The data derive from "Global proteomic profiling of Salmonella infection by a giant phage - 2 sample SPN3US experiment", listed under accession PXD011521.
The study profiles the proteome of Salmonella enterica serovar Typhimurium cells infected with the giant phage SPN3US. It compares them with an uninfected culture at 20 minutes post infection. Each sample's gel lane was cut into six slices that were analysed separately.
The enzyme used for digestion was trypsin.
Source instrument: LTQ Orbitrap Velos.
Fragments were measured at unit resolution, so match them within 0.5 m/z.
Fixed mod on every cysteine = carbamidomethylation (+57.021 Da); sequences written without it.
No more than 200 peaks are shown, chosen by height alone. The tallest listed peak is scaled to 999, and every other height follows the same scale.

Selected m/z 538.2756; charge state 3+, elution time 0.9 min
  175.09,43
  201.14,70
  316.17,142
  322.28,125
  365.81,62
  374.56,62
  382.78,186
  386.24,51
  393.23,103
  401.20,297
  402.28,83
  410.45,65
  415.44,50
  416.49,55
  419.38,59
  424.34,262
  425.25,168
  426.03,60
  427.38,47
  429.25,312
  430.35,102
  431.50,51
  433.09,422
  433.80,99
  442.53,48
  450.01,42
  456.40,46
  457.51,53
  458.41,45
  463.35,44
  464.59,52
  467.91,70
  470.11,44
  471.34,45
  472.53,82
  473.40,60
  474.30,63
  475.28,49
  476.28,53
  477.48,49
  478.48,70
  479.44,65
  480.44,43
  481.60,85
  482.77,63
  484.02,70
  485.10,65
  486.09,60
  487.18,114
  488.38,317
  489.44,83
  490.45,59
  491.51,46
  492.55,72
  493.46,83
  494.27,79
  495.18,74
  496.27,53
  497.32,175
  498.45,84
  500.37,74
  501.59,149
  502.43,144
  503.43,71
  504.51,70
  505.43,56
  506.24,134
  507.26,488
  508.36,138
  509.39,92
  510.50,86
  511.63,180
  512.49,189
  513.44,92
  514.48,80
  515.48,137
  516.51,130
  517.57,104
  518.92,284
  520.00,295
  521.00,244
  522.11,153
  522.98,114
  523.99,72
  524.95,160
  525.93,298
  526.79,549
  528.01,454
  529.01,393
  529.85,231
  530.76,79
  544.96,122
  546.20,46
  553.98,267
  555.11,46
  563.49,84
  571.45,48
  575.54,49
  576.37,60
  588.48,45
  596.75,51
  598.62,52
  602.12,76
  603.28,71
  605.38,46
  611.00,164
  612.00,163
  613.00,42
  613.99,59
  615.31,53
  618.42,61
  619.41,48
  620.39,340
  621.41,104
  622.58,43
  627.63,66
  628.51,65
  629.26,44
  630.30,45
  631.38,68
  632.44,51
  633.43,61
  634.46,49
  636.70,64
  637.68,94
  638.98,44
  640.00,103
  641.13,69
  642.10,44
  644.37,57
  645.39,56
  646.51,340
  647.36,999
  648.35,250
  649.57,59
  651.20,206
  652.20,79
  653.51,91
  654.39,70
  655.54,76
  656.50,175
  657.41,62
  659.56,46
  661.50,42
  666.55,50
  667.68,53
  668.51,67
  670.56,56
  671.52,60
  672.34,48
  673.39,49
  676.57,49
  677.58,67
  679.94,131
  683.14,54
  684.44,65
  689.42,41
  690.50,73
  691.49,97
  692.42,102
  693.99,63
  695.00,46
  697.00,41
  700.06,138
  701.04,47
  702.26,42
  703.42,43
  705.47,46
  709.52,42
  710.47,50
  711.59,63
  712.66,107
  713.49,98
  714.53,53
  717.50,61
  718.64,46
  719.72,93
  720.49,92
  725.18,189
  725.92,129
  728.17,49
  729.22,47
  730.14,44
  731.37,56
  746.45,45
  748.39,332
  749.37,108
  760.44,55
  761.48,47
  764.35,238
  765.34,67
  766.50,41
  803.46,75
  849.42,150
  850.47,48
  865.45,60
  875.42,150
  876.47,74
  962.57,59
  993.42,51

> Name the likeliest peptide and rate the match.
HVNADNLTQLNAFR
Confidence in the match: 99%
Also possible: none found

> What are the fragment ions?
y1 175.09, y2 322.28, b7++ 382.78, y3 393.23, b8++ 433.09, b9-H2O++ 488.38, b9++ 497.32, y4 507.26, y4 M+1 508.36, b10++ 553.98, b11++ 611.00, y5 620.39, y5 M+1 621.41, b12++ 646.51, b6 651.20, b6 M+1 652.20, y6 748.39, y6 M+1 749.37, b7 764.35, b7 M+1 765.34, y7 849.42, y7 M+1 850.47, b8 865.45, y8 962.57, b9 993.42

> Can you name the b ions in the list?
b6, b7, b8, b9, b10, b11 and b12.

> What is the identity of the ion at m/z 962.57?
m/z 962.57 is y8: the last 8 residues (LTQLNAFR), charge 1+.

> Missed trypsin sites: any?
There are none.